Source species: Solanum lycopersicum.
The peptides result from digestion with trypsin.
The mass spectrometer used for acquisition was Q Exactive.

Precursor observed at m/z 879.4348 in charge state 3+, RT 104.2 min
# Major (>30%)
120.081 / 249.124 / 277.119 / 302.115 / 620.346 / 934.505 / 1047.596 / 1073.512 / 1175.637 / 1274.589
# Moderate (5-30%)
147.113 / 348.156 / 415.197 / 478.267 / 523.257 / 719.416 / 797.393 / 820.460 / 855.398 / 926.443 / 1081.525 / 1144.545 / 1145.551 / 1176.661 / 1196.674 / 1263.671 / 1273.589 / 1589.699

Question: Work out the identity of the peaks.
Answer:
120.081  imm. F
147.113  y1
249.124  a2
277.119  b2
348.156  b3
478.267  y4
620.346  y6
719.416  y7
820.460  y8
855.398  b8
926.443  b9
934.505  y9
1047.596  y10
1073.512  b10
1144.545  b11
1145.551  b11 isotope
1175.637  y12
1273.589  b12

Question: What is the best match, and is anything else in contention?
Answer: FEALAAHDAFAETSGALNTVAASLMK
Confidence in the match: 99%

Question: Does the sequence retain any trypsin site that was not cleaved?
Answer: None.